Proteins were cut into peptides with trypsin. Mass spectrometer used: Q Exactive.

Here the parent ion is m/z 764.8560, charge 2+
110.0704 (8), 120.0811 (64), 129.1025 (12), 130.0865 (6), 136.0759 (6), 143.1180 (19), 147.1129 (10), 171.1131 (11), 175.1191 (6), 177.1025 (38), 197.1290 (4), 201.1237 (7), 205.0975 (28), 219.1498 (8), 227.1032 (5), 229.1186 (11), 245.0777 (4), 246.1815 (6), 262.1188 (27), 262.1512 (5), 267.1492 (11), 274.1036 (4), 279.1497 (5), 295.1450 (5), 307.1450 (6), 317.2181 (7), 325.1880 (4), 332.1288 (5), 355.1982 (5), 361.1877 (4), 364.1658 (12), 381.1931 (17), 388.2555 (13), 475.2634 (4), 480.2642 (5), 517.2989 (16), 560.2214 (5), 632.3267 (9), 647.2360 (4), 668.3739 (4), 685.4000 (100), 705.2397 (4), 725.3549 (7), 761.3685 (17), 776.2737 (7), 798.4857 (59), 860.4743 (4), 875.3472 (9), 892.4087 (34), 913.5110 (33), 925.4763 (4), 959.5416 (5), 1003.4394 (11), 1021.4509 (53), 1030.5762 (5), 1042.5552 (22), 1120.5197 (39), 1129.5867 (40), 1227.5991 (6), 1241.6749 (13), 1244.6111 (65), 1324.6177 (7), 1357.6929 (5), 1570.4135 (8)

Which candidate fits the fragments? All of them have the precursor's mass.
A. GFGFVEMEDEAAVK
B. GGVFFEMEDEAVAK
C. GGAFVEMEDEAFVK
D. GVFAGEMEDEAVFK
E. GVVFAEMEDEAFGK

A - GFGFVEMEDEAAVK. Matched b and y ions per candidate: 13 for A, 10 for B, 2 for C, 1 for D and 1 for E.

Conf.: 99%
Fragment assignments: 147.1129: y1, 246.1815: y2, 317.2181: y3, 388.2555: y4, 517.2989: y5, 632.3267: y6, 761.3685: y7, 892.4087: y8, 1021.4509: y9, 1120.5197: y10, 1324.6177: y12, 205.0975: b2, 262.1188: b3, 129.1025: y1-H2O, 130.0865: y1-NH3, 1003.4394: y9-H2O, 177.1025: a2, 143.1180: internal AV-CO, 171.1131: internal AV, 201.1237: internal VE-CO, 229.1186: internal VE, 245.0777: internal ED, 120.0811: Imm-F